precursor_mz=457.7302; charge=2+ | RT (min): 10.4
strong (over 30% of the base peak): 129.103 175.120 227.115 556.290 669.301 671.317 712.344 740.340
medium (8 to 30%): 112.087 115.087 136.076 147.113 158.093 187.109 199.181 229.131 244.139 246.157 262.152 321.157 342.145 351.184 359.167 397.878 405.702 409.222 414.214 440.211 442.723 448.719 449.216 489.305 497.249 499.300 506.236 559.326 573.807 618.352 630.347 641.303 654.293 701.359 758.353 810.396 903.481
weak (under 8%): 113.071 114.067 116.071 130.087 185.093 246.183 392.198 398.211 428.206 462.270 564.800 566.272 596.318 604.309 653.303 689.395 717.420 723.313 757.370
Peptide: SRDFYAR, probability 0.99
Mods: none; Formula: C40H59N13O12; Calculated monoisotopic mass: 913.4406 Da; Matched intensity: 60%; Backbone bonds with an ion: 6 of 6; Protein: Glyoxalase family protein (DVU_0278, Q72FD6); Location: 18-24; Organism: Nitratidesulfovibrio vulgaris; Neutral mass: 913.446 Da; Order not shown by the fragments: none
Identified fragments: 671.317 [y5] | 175.120 [y1] | 556.290 [y4] | 669.301 [b5] | 740.340 [b6] | 712.344 [a6] | 227.115 [b2-NH3] | 158.093 [y1-NH3] | 449.216 [p-NH3(2+)] | 359.167 [b3] | 405.702 [y6-NH3(2+)] | 409.222 [y3] | 506.236 [b4] | 136.076 [imm(Y)] | 229.131 [y2-NH3] | 641.303 [a5] | 448.719 [p-H2O(2+)] | 342.145 [b3-NH3] | 244.139 [b2] | 112.087 [imm(R-NH3)] | 810.396 [y6-NH3] | 246.157 [y2] | 414.214 [y6(2+)] | 654.293 [y5-NH3] | 723.313 [b6-NH3] | 392.198 [y3-NH3] | 653.303 [y5-H2O]
Looks chimeric with: ILKDGEVEDKVK/3 at m/z 458.26, with 147.113 [y1] | 246.183 [y2] | 489.305 [y4] | 618.352 [y5] | 717.420 [y6] | 903.481 [y8]

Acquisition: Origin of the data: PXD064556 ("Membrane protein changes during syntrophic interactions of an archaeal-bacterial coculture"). The study covers Nitratidesulfovibrio vulgaris str. Hildenborough and Methanococcus maripaludis S2. Sample details: material: whole cells; medium: CCMA medium, anaerobic, 37 °C; time: stationary phase. Protein cleavage by trypsin. MS instrument: Orbitrap Exploris 480 | fragmentation: HCD.